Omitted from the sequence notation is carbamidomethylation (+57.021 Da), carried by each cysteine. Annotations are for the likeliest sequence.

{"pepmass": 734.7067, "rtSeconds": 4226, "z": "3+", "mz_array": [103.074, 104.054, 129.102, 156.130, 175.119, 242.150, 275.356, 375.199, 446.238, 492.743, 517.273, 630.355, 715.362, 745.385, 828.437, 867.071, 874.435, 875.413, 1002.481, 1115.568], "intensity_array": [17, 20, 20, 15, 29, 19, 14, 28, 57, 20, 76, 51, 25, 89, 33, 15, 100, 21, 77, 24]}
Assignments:
175.119 y1 +R
375.199 y3 +AE
446.238 y4 +A
517.273 y5 +A
630.355 y6 +L
745.385 y7 +D
874.435 y8 +E
1002.481 y9 +Q
1115.568 y10 +L
715.362 b7
828.437 b8 +L
492.743 y9-18(2+)
242.150 internal QL
104.054 Imm-M
Candidate sequences:
* AKSLEADLMQLQEDLAAAER (confidence 99%)
PTMs: none
Mass error: -0.7 ppm
Matched intensity: 86%
Bond coverage: 11 of 19
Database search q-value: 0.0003
Order not shown by the fragments: A1-D7, M9-Q10, A18-E19

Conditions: The sample material stems from Homo sapiens. Recorded for this sample: run type: fraction series; material: kidney cortex biopsy, pooled; fraction: gel slice 04. Cleavage enzyme: trypsin. MS instrument: Q Exactive HF.